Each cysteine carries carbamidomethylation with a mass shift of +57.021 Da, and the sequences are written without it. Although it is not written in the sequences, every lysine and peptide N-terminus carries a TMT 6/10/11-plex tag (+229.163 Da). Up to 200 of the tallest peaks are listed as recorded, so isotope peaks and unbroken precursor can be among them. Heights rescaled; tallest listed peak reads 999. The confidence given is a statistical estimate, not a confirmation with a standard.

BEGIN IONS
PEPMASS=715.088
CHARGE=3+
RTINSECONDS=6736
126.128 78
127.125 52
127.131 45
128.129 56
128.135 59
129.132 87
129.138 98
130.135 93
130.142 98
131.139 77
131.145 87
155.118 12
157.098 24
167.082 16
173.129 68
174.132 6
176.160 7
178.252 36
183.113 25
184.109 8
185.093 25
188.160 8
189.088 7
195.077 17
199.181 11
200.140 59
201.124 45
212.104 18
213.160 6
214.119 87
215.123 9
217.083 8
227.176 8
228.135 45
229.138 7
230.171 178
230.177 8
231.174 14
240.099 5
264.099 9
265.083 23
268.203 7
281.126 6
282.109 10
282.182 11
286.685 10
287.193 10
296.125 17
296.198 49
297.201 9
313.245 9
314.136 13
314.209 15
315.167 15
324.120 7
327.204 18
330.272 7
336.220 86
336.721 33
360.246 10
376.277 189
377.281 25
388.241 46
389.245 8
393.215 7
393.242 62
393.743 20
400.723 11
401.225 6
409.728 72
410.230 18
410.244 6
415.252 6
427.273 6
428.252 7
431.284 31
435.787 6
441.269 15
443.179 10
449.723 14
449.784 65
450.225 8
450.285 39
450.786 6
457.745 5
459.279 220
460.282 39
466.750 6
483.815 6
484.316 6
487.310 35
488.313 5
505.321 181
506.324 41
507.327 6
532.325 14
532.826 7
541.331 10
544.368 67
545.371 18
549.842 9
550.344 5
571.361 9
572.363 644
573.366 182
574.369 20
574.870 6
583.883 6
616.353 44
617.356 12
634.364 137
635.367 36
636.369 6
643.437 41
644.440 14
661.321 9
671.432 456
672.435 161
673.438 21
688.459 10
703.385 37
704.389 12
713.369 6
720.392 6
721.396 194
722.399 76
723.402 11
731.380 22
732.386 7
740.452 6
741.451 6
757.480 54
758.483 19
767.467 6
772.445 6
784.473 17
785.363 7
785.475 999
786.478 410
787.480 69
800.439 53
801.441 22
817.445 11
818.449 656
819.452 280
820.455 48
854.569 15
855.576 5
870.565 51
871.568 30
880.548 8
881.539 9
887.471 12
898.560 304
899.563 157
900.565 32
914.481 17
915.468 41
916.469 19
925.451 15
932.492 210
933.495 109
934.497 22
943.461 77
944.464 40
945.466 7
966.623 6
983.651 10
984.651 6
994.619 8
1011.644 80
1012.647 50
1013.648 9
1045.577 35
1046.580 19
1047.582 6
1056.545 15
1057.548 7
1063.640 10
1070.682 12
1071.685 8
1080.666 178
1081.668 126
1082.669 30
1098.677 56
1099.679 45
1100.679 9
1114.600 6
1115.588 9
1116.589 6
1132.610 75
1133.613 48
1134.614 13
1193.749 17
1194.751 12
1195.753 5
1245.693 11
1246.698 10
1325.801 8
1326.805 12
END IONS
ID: GTALVNLLSINPSEEK
Assignment confidence: 99%
Calculated mass: 2142.2302 Da
Share of listed intensity explained: 91%
Bonds covered: 15 of 15
Source protein: DNA gyrase subunit A (gyrA, B8FXX1)
Species: Desulfitobacterium hafniense
Marked peaks: 126.128: tag reporter | 127.125: tag reporter | 127.131: tag reporter | 128.129: tag reporter | 128.135: tag reporter | 129.132: tag reporter | 129.138: tag reporter | 130.135: tag reporter | 130.142: tag reporter | 131.139: tag reporter | 131.145: tag reporter | 157.098: int PS-CO | 167.082: int PS-H2O | 173.129: int LS-CO | 174.132: int LS-CO isotope | 183.113: int LS-H2O | 184.109: int NP-CO | 185.093: int PS | 189.088: int SE-CO | 199.181: int LL-CO | 200.140: int NL-CO | 201.124: int LS | 212.104: int NP | 213.160: int LV | 214.119: int VN | 215.123: int VN isotope | 217.083: int SE | 227.176: int LL | 228.135: int NL | 229.138: int NL isotope | 230.171: tag ion | 231.174: tag ion isotope | 287.193: b1+ | 296.125: int PSE-H2O | 296.198: int LLS-H2O | 297.201: int LLS-H2O isotope | 314.136: int PSE | 314.209: int LLS | 315.167: int SIN | 327.204: int LVN | 360.246: a2+ | 376.277: y1+ | 377.281: y1+ isotope | 388.241: b2+ | 389.245: b2+ isotope | 400.723: y5-H2O++ | 401.225: y5-H2O++ isotope | 409.728: y5++ | 410.230: y5++ isotope | 428.252: int NLLS | 431.284: a3+ | 441.269: b3-H2O+ | 443.179: int PSEE | 457.745: y6-H2O++ | 459.279: b3+ | 460.282: b3+ isotope | 466.750: y6++ | 487.310: y2-H2O+ | 488.313: y2-H2O+ isotope | 505.321: y2+ | 506.324: y2+ isotope | 507.327: y2+ 2nd isotope | 544.368: a4+ | 545.371: a4+ isotope | 572.363: b4+ | 573.366: b4+ isotope | 574.369: b4+ 2nd isotope | 616.353: y3-H2O+ | 617.356: y3-H2O+ isotope | 634.364: y3+ | 635.367: y3+ isotope | 636.369: y3+ 2nd isotope | 643.437: a5+ | 644.440: a5+ isotope | 671.432: b5+ | 672.435: b5+ isotope | 673.438: b5+ 2nd isotope | 703.385: y4-H2O+ | 704.389: y4-H2O+ isotope | 721.396: y4+ | 722.399: y4+ isotope | 723.402: y4+ 2nd isotope | 757.480: a6+ | 758.483: a6+ isotope | 767.467: b6-H2O+ | 785.475: b6+ | 786.478: b6+ isotope | 787.480: b6+ 2nd isotope | 800.439: y5-H2O+ | 801.441: y5-H2O+ isotope | 818.449: y5+ | 819.452: y5+ isotope | 820.455: y5+ 2nd isotope | 870.565: a7+ | 871.568: a7+ isotope | 880.548: b7-H2O+ | 881.539: b7-NH3+ | 898.560: b7+ | 899.563: b7+ isotope | 900.565: b7+ 2nd isotope | 914.481: y6-H2O+ | 915.468: y6-NH3+ | 916.469: y6-NH3+ isotope | 932.492: y6+ | 933.495: y6+ isotope | 934.497: y6+ 2nd isotope | 983.651: a8+ | 984.651: a8+ isotope | 994.619: b8-NH3+ | 1011.644: b8+ | 1012.647: b8+ isotope | 1013.648: b8+ 2nd isotope | 1045.577: y7+ | 1046.580: y7+ isotope | 1047.582: y7+ 2nd isotope | 1070.682: a9+ | 1071.685: a9+ isotope | 1080.666: b9-H2O+ | 1081.668: b9-H2O+ isotope | 1082.669: b9-H2O+ 2nd isotope | 1098.677: b9+ | 1099.679: b9+ isotope | 1100.679: b9+ 2nd isotope | 1114.600: y8-H2O+ | 1115.588: y8-NH3+ | 1116.589: y8-NH3+ isotope | 1132.610: y8+ | 1133.613: y8+ isotope | 1134.614: y8+ 2nd isotope | 1193.749: b10-H2O+ | 1194.751: b10-H2O+ isotope | 1195.753: b10-H2O+ 2nd isotope | 1245.693: y9+ | 1246.698: y9+ isotope | 1325.801: b11+ | 1326.805: b11+ isotope

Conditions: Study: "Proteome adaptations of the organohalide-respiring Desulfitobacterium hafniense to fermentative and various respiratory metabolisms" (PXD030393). This sample is of Desulfitobacterium hafniense DCB-2 origin. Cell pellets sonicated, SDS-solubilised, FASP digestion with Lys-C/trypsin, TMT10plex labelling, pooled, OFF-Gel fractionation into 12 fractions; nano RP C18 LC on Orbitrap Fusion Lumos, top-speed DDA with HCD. The sample: strain: DCB-2; material: cells; extract: OFF-Gel peptide fraction; fraction: 03. Proteolysis was carried out with trypsin. Instrument: Orbitrap Fusion Lumos (fragmentation by HCD).